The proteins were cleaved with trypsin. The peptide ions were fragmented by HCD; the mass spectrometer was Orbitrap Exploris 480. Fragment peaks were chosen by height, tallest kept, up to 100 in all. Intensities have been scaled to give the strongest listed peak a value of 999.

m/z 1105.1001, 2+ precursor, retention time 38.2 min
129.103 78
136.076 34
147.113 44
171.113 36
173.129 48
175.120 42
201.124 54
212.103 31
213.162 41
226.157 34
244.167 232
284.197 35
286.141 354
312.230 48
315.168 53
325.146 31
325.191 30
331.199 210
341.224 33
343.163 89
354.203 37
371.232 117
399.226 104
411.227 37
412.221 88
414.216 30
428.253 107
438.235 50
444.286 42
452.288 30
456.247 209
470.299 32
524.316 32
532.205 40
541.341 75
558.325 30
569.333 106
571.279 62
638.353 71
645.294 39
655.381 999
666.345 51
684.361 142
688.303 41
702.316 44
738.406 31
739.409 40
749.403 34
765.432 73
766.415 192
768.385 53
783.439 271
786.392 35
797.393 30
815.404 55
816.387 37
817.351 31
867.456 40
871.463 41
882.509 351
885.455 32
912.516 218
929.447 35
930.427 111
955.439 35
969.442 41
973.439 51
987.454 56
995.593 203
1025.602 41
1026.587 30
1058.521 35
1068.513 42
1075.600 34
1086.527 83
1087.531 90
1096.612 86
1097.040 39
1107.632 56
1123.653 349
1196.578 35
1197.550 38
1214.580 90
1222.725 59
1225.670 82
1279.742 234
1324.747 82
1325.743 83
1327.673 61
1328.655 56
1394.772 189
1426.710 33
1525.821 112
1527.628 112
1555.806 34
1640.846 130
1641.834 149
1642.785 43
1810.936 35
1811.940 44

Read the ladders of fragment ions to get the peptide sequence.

Charge 2+ and m/z 1105.1001 put the neutral mass of the precursor at 2208.186 Da.

y series, C-terminal residue first, counted from water plus a proton (19.018):
y1 147.113: +128.095 = K
y2 244.167: +97.054 = P
y3 331.199: +87.032 = S
y4 444.286: +113.087 = L/I
y5 558.325: +114.039 = N
y6 655.381: +97.056 = P
y7 783.439: +128.058 = Q
y8 882.509: +99.070 = V
y9 995.593: +113.084 = L/I
y10 1123.653: +128.060 = Q
y11 1222.725: +99.072 = V
y12 1279.742: +57.017 = G
y13 1394.772: +115.030 = D
y14 1525.821: +131.049 = M
y15 1640.846: +115.025 = D
y17 1810.936: +170.090 = possibly A + V, or G + L/I
Remaining mass between the last y ion and MH+: 398.26 = a gap, left open

b ladder (N-terminus first), start = proton (1.007):
b2 171.113: +170.106 = possibly A + V, or G + L/I
b3 286.141: +115.028 = D
b4 399.226: +113.085 = L/I
b5 456.247: +57.021 = G
b6 569.333: +113.086 = L/I
b7 684.361: +115.028 = D
b8 815.404: +131.043 = M
b9 930.427: +115.023 = D
b10 987.454: +57.027 = G
b11 1086.527: +99.073 = V
b12 1214.580: +128.053 = Q
b13 1327.673: +113.093 = L/I

Putting the steps together: <170.106>DLGLDMDGVQLVQPNLSPK. This is not a full sequence. L is written for L/I.

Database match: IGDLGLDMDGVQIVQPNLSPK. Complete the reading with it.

- IG: calculated 170.106, observed 170.106
Calculated mass 2208.146 Da; observed 2208.186 Da.

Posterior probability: 0.90
Peak labels:
- 129.103: y1-H2O
- 147.113: y1
- 171.113: b2
- 173.129: internal LS-CO
- 201.124: internal LS
- 212.103: internal PN
- 213.162: internal IV
- 226.157: y2-H2O
- 244.167: y2
- 284.197: internal LGL
- 286.141: b3
- 315.168: internal NLS
- 325.191: internal VQP
- 331.199: y3
- 343.163: internal GDLG
- 371.232: a4
- 399.226: b4
- 412.221: internal PNLS
- 428.253: a5
- 438.235: b5-H2O
- 444.286: y4
- 456.247: b5
- 541.341: a6
- 558.325: y5
- 569.333: b6
- 638.353: y6-NH3
- 655.381: y6
- 666.345: b7-H2O
- 684.361: b7
- 765.432: y7-H2O
- 766.415: y7-NH3
- 783.439: y7
- 797.393: b8-H2O
- 815.404: b8
- 882.509: y8
- 930.427: b9
- 969.442: b10-H2O
- 987.454: b10
- 995.593: y9
- 1058.521: a11
- 1068.513: b11-H2O
- 1086.527: b11
- 1087.531: b11 isotope
- 1123.653: y10
- 1196.578: b12-H2O
- 1197.550: b12-NH3
- 1214.580: b12
- 1222.725: y11
- 1279.742: y12
- 1327.673: b13
- 1394.772: y13
- 1525.821: y14
- 1640.846: y15
- 1810.936: y17
- 1811.940: y17 isotope